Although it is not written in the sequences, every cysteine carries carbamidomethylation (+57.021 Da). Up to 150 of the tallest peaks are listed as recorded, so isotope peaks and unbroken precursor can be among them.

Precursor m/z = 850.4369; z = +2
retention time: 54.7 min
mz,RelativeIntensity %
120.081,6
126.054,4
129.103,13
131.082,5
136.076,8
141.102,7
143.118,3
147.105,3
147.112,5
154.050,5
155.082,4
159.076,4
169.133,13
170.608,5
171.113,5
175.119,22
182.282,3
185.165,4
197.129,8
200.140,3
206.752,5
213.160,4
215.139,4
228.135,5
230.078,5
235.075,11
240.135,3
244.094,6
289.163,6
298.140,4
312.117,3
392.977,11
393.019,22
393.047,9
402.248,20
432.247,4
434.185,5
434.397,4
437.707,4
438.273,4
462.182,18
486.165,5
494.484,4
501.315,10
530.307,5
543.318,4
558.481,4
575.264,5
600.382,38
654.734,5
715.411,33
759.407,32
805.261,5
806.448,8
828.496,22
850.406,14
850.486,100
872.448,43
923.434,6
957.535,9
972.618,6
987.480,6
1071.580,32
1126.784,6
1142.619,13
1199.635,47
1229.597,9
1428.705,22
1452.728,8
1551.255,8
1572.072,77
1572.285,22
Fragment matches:
175.12: y1
289.16: y2
402.25: y3
501.32: y4
600.38: y5
715.41: y6
828.50: y7
957.54: y8
1071.58: y9
1142.62: y10
1199.64: y11
1428.71: y13
159.08: b2
131.08: a2
244.09: internal DGA
Proposed peptide: SAINDGANEIDVVINR
How sure: 0.99
Modified residues: none
Error: +3.3 ppm
Matched intensity: 32%
Bond coverage: 13 of 15
Protein's organism: Schistosoma mansoni
Neutral mass: 1698.859 Da
Order not shown by the fragments: S1-A2, N4-D5

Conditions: The biological material was derived from Schistosoma mansoni. Sample conditions: material: esophageal fragment; time: adult, 45 days after mouse infection. Peptides were generated by digestion with trypsin.